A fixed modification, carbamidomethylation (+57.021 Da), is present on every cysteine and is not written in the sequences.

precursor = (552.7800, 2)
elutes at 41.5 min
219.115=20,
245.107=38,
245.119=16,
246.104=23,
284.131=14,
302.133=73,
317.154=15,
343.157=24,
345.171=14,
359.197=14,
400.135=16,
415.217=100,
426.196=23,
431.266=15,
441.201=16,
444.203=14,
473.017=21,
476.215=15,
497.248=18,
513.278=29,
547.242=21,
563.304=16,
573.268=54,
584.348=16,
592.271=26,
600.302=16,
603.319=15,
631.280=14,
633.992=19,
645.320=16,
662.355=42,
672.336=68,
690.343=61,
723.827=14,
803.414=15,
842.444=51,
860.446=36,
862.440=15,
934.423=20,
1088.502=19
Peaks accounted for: y3 +GPE at 302.133, y4 +L at 415.217, b7 at 690.343, b9 +LG at 860.446, b6-18 at 573.268, b7-18 at 672.336, b9-18 at 842.444, AGVD internal at 343.157
Proposed peptides: {"FAGVDTVLGPE": 0.90}
Theoretical neutral mass: 1103.5499 Da
Precursor error: -4.0 ppm
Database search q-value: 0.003
From protein: Carbamoyl phosphate synthase large chain (carB, Q9A4D6)

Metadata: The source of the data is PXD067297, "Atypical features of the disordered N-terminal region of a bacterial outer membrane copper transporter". The sample derives from Caulobacter vibrioides NA1000. Peptides were generated by digestion with trypsin. MS/MS acquired on timsTOF Pro.